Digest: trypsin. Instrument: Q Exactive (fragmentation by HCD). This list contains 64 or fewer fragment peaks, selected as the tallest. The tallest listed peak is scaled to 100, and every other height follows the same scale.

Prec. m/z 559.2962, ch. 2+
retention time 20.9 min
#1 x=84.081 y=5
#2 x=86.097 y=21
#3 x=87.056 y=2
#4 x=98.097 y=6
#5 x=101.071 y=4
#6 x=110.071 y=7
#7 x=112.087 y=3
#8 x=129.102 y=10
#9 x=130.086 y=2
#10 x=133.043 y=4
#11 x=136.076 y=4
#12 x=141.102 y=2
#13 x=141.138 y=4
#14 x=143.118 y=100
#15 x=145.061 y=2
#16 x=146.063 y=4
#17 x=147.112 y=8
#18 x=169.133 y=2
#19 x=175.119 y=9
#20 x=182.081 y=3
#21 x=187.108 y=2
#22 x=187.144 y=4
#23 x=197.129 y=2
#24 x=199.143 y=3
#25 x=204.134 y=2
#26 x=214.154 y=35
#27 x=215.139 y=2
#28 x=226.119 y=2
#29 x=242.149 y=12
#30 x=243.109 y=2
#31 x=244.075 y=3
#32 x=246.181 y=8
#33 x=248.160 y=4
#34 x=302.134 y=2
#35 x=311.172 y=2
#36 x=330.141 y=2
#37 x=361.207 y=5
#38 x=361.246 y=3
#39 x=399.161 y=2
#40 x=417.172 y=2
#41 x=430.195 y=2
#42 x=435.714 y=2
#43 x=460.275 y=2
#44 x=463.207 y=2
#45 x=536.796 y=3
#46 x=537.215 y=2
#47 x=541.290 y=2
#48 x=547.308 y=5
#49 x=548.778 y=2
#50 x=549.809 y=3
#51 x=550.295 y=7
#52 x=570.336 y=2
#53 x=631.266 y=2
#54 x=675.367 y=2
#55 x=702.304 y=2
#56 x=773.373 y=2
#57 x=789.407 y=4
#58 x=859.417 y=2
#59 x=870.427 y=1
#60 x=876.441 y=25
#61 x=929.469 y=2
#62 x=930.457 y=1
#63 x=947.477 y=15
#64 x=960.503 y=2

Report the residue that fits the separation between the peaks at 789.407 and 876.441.
The interval measures 87.034 and matches serine (S), residue mass 87.032.

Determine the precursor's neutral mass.
With 1.00728 as the proton mass, (m/z − 1.00728) × 2 = 1116.578 Da.

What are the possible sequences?
(+57.02)-IASNQSVDVK
Confidence: 85%
Other possibilities: something else, 15%

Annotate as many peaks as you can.
| m/z | ion |
|---|---|
| 147.112 | y1 |
| 246.181 | y2 |
| 361.207 | y3 |
| 460.275 | y4 |
| 547.308 | y5 |
| 675.367 | y6 |
| 789.407 | y7 |
| 876.441 | y8 |
| 947.477 | y9 |
| 242.149 | b2 |
| 129.102 | y1-H2O |
| 130.086 | y1-NH3 |
| 859.417 | y8-NH3 |
| 929.469 | y9-H2O |
| 930.457 | y9-NH3 |
| 311.172 | b3-H2O |
| 143.118 | a1 |
| 214.154 | a2 |
| 550.295 | prec-H2O++ |
| 187.108 | SV internal |
| 243.109 | NQ internal |
| 302.134 | SVD internal |
| 330.141 | SNQ internal |
| 417.172 | SNQS internal |
| 430.195 | QSVD internal |
| 84.081 | immonium K-NH3 |
| 86.097 | immonium L/I |
| 87.056 | immonium N |
| 101.071 | immonium Q |

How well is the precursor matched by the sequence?
The calculated m/z is 559.2960, so the error is +0.3 ppm.